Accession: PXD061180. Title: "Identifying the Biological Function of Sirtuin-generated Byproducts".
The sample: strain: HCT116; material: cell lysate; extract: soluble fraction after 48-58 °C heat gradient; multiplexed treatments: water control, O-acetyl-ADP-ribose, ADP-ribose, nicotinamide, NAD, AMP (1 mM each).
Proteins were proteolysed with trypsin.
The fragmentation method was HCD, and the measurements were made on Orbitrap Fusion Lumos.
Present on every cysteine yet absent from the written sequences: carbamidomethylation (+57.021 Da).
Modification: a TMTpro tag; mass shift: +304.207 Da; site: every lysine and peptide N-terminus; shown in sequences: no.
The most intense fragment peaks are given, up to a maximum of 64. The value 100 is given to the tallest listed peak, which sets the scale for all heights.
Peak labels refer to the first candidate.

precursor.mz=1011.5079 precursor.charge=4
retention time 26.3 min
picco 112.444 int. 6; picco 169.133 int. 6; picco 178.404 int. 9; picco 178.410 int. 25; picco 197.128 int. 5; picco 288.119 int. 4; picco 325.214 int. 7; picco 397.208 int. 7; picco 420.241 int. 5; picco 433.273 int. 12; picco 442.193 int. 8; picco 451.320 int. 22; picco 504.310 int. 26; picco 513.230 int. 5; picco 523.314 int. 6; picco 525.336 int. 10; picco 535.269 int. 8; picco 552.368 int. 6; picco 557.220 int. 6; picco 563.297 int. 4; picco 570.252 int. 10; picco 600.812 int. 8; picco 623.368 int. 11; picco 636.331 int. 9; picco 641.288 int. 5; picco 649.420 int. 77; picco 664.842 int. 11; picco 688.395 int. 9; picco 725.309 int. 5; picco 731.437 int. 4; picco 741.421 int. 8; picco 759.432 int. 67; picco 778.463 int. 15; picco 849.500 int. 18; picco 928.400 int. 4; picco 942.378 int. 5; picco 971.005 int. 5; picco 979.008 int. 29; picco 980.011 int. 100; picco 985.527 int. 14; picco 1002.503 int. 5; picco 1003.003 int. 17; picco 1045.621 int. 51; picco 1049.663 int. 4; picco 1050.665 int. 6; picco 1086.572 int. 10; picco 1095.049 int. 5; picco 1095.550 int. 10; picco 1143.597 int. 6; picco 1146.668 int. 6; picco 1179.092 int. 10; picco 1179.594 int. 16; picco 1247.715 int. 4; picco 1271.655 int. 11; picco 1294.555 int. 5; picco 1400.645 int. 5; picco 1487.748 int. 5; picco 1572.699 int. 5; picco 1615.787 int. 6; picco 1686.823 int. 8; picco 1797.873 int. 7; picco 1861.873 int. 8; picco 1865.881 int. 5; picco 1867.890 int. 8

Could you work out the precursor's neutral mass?
4042.002 Da [(m/z − 1.00728) × 4].

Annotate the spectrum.
649.42 y3, 759.43 b5, 1045.62 y7, 504.31 b2, 451.32 y1, 849.50 y5, 1179.59 y22++ M+1, 778.46 y4, 985.53 b7, 433.27 b1, 1271.66 b11, 1179.09 y22++, 1095.55 y20++ M+1, 1086.57 b8, 688.40 b4, 741.42 b5-H2O, 442.19 PETGG internal, 1686.82 b16, 397.21 PVAE internal, 325.21 y3++, 523.31 y7++, 557.22 PTGGED internal, 169.13 PV-CO internal, 1146.67 y8, 1615.79 b15, 552.37 y2, 1143.60 b9, 1095.05 y20++, 197.13 PV internal, 513.23 PETGGA internal, 1247.72 y9, 288.12 ETG internal, 731.44 a5

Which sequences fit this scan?
QAPSAPETGGAGASEAPAPTGGEDGAGAETTPVAEPTK
Reliability: confident, 99%
Alternative assignments: nothing close

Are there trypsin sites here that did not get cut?
No.